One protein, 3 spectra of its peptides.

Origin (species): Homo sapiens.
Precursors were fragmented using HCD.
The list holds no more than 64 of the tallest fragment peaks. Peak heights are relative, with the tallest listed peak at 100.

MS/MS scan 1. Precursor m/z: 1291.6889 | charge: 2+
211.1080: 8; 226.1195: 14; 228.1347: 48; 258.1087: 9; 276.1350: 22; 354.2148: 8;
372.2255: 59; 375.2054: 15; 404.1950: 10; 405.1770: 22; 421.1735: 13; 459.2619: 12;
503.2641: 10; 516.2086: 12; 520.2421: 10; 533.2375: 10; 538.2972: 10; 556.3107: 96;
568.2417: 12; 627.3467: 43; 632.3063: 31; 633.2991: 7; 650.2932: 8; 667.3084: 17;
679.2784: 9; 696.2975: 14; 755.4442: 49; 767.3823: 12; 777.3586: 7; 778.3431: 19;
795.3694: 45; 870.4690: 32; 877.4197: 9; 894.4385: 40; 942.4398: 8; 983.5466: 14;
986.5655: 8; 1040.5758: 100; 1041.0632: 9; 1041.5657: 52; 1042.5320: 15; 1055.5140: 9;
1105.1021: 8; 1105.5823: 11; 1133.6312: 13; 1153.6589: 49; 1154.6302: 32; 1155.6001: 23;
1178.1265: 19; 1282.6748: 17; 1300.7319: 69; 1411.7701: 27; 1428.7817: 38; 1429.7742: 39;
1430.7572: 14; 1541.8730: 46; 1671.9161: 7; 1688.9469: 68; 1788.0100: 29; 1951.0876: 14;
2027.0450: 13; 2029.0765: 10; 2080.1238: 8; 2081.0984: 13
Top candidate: VQFQEYVFLQFLGLDKAPSPQK, 0.99
Peak identities: 211.1080 -> b2-17, 226.1195 -> internal PQ, 228.1347 -> b2, 258.1087 -> internal QE, 276.1350 -> internal QF, 354.2148 -> y3-18, 372.2255 -> y3, 375.2054 -> b3, 404.1950 -> internal QFQ, 405.1770 -> internal FQE, 421.1735 -> internal QEY, 459.2619 -> y4, 503.2641 -> b4, 520.2421 -> internal QEYV, 533.2375 -> internal QFQE, 538.2972 -> y5-18, 556.3107 -> y5, 568.2417 -> internal FQEY, 627.3467 -> y6, 632.3063 -> b5, 755.4442 -> y7, 777.3586 -> b6-18, 778.3431 -> b6-17, 795.3694 -> b6, 870.4690 -> y8, 877.4197 -> b7-17, 894.4385 -> b7, 983.5466 -> y9, 1040.5758 -> y10, 1153.6589 -> y11, 1178.1265 -> y20^2, 1282.6748 -> precursor-18^2, 1300.7319 -> y12, 1411.7701 -> y13-17, 1428.7817 -> y13, 1429.7742 -> y13 13C, 1541.8730 -> y14, 1671.9161 -> y15-17, 1688.9469 -> y15, 1788.0100 -> y16, 1951.0876 -> y17, 2080.1238 -> y18

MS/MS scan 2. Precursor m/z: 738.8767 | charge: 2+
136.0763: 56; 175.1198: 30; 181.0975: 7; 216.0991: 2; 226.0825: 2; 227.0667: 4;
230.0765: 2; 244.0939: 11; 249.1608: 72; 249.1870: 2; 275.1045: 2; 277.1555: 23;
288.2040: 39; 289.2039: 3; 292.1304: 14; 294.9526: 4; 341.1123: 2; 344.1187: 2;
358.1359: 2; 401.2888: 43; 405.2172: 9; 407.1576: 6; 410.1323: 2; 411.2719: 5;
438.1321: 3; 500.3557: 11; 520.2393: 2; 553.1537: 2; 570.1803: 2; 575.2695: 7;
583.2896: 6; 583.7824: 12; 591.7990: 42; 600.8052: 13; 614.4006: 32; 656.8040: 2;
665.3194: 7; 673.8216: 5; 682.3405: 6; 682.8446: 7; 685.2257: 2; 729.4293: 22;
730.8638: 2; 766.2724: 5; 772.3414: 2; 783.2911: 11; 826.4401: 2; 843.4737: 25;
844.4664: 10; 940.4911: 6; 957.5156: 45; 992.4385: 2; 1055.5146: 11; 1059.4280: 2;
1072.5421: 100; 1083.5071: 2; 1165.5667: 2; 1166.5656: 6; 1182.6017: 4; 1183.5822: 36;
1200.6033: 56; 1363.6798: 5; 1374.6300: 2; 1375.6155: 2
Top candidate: LYQDNNDNVILR, 0.99
Peak identities: 136.0763 -> immonium Y, 175.1198 -> y1, 216.0991 -> internal QD-28, 230.0765 -> internal DN, 244.0939 -> internal QD, 249.1608 -> a2, 277.1555 -> b2, 288.2040 -> y2, 292.1304 -> internal YQ, 344.1187 -> internal DNN, 358.1359 -> internal QDN, 401.2888 -> y3, 405.2172 -> b3, 407.1576 -> internal YQD, 500.3557 -> y4, 520.2393 -> b4, 591.7990 -> y10-18^2, 600.8052 -> y10^2, 614.4006 -> y5, 673.8216 -> y11-17^2, 682.3405 -> y11^2, 682.8446 -> y11^2 13C, 729.4293 -> y6, 826.4401 -> y7-17, 843.4737 -> y7, 940.4911 -> y8-17, 957.5156 -> y8, 1055.5146 -> y9-17, 1072.5421 -> y9, 1182.6017 -> y10-18, 1183.5822 -> y10-17, 1200.6033 -> y10

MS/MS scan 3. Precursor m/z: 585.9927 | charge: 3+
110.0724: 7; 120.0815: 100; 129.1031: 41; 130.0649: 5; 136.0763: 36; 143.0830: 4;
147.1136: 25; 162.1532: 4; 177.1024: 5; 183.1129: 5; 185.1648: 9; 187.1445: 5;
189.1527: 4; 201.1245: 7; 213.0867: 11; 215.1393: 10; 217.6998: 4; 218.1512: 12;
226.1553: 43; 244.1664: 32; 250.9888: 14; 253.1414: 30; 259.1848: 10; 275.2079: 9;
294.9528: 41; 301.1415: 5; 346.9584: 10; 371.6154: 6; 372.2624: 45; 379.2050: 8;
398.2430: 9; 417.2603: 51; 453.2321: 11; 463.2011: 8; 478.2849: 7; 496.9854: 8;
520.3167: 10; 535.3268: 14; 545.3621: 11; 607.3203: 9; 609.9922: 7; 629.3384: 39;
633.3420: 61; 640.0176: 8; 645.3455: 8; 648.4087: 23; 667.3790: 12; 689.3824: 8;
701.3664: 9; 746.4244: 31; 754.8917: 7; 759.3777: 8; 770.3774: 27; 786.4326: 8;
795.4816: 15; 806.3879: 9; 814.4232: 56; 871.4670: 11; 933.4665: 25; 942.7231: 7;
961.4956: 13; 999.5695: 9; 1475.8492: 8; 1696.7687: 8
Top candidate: RFLPDQGFFLYPKK, 0.99
Peak identities: 120.0815 -> immonium F, 129.1031 -> y1-18, 136.0763 -> immonium Y, 147.1136 -> y1, 213.0867 -> internal PD, 226.1553 -> internal PK, 275.2079 -> y2, 372.2624 -> y3, 379.2050 -> b6^2, 398.2430 -> y6^2, 417.2603 -> b3, 535.3268 -> y4, 629.3384 -> b5, 648.4087 -> y5, 786.4326 -> a7, 795.4816 -> y6, 814.4232 -> b7, 961.4956 -> b8, 999.5695 -> y8

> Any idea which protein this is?
Growth/differentiation factor 3 (GDF3, Q9NR23).

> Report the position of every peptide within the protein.
VQFQEYVFLQFLGLDKAPSPQK (22-43), RFLPDQGFFLYPKK (84-97), LYQDNNDNVILR (340-351).

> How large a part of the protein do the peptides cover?
Coverage by residue: 48 of 364 (13%).